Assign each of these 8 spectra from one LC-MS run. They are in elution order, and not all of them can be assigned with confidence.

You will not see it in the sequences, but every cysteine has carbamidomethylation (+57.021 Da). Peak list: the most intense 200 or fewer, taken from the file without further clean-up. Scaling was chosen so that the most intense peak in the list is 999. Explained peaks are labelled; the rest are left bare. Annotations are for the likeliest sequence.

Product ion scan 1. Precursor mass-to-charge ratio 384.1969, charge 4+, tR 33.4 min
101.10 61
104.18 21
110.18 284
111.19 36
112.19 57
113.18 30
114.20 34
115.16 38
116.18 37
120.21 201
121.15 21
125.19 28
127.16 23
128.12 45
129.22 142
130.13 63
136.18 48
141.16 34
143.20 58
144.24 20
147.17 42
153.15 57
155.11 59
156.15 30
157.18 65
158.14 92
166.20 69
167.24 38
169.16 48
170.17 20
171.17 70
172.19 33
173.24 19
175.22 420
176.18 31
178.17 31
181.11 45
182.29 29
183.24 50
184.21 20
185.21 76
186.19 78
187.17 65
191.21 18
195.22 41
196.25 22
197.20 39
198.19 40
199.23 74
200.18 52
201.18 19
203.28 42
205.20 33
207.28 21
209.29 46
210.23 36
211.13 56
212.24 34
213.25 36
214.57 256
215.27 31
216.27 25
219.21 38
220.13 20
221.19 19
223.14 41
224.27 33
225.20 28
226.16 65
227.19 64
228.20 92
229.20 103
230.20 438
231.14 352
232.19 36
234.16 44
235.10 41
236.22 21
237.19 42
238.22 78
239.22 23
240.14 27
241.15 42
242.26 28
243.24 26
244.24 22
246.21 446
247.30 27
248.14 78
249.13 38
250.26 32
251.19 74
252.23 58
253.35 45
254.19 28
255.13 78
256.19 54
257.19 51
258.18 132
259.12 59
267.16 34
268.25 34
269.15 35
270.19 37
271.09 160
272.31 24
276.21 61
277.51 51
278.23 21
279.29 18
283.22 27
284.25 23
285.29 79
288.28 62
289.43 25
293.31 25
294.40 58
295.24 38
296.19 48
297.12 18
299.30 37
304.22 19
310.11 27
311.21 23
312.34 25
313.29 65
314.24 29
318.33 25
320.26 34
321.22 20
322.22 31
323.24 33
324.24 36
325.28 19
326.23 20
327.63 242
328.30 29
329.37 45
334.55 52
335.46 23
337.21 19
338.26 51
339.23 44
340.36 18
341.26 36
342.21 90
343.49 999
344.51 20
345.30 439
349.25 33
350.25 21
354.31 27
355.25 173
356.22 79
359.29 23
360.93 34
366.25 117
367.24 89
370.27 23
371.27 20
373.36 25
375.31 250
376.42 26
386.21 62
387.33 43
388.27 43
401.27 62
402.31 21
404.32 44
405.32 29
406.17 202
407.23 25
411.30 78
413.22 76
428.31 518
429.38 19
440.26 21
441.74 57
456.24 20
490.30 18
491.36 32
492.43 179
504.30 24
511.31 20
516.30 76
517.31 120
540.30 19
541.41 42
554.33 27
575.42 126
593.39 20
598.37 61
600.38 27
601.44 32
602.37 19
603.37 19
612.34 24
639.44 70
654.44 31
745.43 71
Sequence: no peptide assigned

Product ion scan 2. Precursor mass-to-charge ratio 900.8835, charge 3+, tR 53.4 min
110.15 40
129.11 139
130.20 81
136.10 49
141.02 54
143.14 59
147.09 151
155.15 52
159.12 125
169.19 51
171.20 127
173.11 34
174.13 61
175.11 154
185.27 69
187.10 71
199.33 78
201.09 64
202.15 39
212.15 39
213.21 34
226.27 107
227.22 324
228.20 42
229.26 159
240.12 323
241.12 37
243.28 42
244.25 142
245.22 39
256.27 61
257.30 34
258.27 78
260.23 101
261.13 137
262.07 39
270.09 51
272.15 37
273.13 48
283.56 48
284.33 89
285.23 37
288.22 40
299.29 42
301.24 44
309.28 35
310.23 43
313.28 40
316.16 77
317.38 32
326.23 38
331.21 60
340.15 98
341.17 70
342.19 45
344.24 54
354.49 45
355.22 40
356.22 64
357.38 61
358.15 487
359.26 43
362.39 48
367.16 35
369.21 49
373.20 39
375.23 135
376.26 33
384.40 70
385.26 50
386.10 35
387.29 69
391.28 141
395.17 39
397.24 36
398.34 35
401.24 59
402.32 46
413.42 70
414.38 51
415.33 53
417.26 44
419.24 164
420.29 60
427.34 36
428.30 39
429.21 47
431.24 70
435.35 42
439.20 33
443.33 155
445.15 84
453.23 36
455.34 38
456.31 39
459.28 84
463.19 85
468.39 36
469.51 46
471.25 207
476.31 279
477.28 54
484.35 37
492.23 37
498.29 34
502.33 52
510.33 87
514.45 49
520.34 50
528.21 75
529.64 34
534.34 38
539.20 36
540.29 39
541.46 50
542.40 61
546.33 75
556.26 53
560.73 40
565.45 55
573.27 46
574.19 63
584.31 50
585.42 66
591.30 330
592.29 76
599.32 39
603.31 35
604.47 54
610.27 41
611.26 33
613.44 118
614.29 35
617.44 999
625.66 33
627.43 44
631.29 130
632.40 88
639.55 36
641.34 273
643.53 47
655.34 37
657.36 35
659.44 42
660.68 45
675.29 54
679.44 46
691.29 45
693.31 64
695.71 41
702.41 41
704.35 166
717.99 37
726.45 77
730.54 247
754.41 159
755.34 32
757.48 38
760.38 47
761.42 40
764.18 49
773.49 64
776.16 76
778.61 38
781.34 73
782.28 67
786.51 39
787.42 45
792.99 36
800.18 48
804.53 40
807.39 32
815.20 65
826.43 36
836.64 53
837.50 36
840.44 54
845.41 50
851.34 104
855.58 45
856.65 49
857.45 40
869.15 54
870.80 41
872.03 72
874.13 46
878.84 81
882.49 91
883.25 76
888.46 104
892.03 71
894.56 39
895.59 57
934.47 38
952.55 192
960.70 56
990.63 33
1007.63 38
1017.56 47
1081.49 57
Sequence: no reliable match

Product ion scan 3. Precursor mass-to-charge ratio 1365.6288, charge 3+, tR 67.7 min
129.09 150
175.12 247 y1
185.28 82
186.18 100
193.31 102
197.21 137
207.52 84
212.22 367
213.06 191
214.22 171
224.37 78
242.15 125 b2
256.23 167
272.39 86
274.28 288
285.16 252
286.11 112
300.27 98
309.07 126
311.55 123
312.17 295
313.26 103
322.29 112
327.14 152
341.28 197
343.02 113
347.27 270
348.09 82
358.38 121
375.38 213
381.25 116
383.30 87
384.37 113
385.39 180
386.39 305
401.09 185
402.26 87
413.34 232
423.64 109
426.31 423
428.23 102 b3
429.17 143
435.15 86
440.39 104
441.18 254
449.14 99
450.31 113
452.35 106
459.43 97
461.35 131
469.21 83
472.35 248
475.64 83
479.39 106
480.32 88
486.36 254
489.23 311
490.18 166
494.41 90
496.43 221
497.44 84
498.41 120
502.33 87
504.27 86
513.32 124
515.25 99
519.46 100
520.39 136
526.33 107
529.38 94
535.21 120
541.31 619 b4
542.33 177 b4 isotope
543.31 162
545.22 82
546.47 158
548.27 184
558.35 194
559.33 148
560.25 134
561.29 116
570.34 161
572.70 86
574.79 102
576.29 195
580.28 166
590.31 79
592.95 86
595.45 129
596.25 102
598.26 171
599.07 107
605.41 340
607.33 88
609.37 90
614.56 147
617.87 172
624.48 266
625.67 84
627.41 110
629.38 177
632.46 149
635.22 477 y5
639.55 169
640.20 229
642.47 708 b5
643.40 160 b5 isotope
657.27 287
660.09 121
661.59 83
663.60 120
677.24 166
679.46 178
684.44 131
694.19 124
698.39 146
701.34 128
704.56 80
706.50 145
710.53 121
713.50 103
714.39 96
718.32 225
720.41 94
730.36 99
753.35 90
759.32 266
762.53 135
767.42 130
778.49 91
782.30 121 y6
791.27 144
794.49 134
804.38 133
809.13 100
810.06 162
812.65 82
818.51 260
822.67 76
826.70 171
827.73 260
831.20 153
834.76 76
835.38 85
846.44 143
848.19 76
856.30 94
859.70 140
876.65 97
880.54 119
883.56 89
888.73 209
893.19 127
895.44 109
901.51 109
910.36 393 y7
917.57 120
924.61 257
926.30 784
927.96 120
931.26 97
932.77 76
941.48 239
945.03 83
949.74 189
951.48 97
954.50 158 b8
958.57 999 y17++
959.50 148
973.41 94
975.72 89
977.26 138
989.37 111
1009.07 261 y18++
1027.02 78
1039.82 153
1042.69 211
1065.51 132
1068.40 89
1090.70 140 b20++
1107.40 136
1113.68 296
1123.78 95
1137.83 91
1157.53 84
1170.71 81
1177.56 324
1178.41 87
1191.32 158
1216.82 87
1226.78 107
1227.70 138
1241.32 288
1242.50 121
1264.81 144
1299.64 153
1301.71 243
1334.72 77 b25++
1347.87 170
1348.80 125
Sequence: KLWLTPSQQTDGINPDVNATPGGYNSVSDEQM[Oxidation]ANQM[Oxidation]R (probable)
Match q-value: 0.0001

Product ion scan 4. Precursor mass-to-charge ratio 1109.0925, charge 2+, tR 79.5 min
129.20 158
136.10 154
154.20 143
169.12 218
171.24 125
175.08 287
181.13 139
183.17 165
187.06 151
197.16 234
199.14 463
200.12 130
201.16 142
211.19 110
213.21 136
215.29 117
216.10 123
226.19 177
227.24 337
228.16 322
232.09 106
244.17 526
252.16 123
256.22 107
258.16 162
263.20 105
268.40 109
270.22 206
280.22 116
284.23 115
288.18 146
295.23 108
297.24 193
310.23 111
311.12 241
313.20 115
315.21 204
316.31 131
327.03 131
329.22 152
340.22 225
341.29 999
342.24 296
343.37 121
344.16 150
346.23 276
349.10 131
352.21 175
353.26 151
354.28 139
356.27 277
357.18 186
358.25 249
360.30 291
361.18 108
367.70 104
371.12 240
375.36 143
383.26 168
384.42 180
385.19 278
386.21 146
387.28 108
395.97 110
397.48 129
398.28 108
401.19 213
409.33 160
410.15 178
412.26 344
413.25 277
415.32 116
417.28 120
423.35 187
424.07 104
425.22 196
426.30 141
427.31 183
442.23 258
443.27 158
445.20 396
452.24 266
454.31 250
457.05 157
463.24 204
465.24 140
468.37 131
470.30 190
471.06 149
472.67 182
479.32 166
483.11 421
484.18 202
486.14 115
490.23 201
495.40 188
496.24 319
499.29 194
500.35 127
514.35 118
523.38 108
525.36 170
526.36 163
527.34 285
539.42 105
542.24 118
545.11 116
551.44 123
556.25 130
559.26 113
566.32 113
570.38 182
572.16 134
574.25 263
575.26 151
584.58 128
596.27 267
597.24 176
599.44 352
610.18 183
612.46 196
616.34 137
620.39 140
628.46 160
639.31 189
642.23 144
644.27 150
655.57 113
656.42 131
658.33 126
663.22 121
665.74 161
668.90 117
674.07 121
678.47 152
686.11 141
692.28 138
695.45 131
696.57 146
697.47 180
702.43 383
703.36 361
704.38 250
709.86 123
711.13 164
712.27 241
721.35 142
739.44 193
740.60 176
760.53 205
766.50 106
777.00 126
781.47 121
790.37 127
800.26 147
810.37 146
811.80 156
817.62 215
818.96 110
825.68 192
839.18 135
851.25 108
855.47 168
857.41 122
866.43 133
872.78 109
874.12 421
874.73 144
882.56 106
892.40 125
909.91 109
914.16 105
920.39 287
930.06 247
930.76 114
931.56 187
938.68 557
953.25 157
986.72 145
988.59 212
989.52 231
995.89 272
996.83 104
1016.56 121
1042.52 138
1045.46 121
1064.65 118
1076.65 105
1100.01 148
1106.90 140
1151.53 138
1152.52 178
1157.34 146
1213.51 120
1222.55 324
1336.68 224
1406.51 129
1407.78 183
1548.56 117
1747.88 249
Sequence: unassigned

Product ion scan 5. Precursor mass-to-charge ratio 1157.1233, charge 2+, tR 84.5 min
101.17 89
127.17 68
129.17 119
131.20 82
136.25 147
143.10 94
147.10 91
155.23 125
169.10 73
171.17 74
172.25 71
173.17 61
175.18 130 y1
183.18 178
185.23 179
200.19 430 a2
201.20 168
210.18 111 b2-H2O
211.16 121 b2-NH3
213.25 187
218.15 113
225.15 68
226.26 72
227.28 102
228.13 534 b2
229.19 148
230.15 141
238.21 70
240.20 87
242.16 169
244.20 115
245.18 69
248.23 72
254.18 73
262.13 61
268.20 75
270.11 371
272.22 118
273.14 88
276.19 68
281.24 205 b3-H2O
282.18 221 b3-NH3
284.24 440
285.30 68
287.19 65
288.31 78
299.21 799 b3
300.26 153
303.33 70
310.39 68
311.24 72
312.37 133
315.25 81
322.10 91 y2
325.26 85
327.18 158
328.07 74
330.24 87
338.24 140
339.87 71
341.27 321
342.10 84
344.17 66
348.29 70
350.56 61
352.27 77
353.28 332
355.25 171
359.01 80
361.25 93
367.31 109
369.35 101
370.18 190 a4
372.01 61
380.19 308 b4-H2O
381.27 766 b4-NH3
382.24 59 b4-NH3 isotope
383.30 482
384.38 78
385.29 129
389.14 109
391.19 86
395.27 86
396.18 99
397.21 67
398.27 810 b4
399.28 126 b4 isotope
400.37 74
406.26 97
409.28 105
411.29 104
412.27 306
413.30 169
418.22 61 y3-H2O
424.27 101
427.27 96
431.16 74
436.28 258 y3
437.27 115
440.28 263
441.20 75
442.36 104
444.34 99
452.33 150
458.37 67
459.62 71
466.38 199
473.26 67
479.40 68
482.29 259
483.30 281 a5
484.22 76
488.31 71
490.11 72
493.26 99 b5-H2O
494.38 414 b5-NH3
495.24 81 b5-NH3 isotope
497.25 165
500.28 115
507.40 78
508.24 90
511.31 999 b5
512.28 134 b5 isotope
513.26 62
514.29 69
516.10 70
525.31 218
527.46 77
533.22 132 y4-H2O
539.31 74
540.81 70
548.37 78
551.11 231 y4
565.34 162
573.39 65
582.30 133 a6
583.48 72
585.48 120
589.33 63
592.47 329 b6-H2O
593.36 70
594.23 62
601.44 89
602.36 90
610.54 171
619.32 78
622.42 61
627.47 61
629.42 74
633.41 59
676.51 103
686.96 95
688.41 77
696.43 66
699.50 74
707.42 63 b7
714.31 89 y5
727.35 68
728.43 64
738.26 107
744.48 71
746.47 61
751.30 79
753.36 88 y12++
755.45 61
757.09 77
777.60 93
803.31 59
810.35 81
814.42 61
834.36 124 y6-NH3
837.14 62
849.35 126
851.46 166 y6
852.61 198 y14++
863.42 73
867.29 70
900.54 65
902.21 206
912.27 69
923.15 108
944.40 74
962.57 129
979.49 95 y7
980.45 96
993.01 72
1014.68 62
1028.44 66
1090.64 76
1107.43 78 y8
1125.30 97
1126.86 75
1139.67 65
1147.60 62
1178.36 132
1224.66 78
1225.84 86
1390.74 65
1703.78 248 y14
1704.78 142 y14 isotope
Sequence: QVAVLVPTTLLAQQHYDNFR (confident)
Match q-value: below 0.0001

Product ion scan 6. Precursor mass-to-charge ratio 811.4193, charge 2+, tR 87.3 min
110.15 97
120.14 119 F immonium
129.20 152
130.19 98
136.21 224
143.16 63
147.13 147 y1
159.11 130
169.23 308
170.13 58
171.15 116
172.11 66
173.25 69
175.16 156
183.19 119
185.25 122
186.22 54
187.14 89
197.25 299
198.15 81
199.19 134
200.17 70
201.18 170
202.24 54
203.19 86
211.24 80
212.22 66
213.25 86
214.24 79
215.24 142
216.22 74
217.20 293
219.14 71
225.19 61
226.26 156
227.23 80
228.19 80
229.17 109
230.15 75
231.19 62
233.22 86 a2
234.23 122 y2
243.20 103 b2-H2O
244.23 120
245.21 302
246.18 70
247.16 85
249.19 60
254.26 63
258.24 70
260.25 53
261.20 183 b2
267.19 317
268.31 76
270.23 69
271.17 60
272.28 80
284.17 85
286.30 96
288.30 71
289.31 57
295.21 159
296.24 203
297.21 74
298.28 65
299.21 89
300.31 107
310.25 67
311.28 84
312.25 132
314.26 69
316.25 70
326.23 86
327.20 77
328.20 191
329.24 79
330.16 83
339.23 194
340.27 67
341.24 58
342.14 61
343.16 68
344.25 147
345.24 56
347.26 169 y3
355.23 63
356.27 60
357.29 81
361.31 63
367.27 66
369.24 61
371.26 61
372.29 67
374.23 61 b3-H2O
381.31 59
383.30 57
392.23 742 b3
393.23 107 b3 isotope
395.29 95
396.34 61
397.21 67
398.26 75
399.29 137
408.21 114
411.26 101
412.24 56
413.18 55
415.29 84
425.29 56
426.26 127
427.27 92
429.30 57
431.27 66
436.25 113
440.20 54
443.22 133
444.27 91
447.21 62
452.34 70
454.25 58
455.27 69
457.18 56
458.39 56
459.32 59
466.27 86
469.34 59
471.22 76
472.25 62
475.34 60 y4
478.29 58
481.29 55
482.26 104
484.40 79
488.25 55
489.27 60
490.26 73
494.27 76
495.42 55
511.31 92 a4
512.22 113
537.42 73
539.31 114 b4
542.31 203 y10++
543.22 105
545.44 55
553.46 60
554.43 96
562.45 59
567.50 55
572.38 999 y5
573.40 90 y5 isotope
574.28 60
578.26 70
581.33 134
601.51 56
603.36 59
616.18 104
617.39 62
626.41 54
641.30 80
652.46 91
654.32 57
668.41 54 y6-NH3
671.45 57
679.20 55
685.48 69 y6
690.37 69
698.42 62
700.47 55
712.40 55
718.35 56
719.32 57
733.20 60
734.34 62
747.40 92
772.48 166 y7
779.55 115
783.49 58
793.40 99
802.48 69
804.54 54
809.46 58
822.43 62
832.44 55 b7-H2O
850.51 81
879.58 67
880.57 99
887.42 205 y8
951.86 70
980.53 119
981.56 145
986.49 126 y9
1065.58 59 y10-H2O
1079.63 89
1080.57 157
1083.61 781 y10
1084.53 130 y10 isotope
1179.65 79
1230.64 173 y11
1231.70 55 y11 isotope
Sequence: M[Oxidation]LMFPVDSLPQLSK (possible); MLM[Oxidation]FPVDSLPQLSK (possible)

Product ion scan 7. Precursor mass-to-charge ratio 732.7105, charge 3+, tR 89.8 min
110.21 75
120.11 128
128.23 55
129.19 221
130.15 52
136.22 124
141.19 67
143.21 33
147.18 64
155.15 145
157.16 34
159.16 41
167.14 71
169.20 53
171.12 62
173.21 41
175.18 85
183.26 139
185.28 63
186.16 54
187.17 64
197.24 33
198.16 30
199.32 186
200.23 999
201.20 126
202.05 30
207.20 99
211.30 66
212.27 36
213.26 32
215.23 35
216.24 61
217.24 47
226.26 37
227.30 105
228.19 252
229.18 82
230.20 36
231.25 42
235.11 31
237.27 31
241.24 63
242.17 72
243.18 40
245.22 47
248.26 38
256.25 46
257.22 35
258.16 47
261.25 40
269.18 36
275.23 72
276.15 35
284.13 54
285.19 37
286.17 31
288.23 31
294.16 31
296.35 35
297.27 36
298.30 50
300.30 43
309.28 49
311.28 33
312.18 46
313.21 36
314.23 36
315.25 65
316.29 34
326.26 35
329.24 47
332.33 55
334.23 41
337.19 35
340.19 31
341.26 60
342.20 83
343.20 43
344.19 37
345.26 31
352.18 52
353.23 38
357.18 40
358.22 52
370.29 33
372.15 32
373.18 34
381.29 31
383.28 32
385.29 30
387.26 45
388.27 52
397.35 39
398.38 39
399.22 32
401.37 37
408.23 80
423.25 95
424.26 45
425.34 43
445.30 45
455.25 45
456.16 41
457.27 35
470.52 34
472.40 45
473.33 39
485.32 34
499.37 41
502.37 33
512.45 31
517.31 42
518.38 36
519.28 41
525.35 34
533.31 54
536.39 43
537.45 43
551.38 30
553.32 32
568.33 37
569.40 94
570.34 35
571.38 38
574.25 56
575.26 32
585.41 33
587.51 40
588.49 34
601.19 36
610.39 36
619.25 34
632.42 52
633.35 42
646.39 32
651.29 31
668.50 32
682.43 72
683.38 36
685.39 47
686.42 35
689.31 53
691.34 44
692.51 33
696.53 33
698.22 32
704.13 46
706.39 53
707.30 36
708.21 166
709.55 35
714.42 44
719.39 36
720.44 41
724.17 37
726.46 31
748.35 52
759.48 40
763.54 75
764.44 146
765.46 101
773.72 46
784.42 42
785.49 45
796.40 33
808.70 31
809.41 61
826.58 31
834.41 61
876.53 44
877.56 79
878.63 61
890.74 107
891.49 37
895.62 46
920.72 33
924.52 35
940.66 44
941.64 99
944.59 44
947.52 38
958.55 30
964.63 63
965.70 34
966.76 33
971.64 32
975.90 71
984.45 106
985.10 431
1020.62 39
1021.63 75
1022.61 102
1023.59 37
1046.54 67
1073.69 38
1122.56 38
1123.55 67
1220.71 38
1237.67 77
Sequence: none found

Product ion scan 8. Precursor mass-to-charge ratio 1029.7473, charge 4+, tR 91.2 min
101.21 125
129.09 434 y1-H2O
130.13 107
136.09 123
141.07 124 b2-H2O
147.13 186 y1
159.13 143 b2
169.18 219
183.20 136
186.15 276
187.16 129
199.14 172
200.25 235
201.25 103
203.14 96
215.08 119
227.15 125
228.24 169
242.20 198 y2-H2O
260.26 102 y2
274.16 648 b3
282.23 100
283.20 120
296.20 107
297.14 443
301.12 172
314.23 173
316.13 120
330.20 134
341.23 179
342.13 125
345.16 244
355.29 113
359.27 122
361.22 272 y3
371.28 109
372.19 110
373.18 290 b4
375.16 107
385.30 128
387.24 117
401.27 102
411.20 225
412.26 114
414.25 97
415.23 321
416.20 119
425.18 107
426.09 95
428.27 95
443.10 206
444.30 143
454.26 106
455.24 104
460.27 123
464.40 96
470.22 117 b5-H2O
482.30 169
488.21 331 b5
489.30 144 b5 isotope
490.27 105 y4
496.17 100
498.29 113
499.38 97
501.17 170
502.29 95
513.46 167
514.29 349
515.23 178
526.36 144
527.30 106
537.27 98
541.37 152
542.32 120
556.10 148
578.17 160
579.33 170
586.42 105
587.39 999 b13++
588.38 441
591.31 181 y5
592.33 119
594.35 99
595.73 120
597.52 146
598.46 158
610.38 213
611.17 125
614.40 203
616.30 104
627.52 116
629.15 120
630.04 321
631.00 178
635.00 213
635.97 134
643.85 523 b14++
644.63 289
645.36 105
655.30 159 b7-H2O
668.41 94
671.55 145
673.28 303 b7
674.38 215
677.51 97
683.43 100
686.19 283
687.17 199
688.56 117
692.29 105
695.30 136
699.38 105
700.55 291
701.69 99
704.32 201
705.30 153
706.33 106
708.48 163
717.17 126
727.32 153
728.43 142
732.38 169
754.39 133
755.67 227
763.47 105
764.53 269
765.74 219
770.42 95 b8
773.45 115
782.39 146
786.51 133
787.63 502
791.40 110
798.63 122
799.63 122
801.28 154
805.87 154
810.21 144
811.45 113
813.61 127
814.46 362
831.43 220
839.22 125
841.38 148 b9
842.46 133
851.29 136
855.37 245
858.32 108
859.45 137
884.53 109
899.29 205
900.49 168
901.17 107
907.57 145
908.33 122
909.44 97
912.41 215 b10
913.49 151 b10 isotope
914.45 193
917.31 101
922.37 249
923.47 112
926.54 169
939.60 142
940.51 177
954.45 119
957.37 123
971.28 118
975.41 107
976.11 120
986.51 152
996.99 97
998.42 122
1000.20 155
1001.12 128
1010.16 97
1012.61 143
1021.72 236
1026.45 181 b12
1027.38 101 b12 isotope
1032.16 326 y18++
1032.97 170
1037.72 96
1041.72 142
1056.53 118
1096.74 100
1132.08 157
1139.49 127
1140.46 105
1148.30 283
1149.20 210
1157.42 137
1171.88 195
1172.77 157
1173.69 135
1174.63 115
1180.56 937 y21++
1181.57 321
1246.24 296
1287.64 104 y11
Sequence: TGDVDGKPAAGGM[Oxidation]LLQVMPAQNAQAEDFDHLAM[Oxidation]LTETIK (possible); TGDVDGKPAAGGMLLQVM[Oxidation]PAQNAQAEDFDHLAM[Oxidation]LTETIK (possible)

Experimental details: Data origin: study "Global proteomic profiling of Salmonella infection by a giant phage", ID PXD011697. The sample originates from Salmonella phage SPN3US. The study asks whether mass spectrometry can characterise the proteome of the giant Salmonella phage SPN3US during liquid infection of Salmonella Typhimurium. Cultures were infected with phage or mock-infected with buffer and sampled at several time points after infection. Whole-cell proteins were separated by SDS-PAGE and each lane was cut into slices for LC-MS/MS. The sample: material: cells; medium: M9CA medium with glucose. Protease: trypsin. Acquisition was done on Orbitrap Fusion Lumos. Fragment tolerance: 0.5 m/z.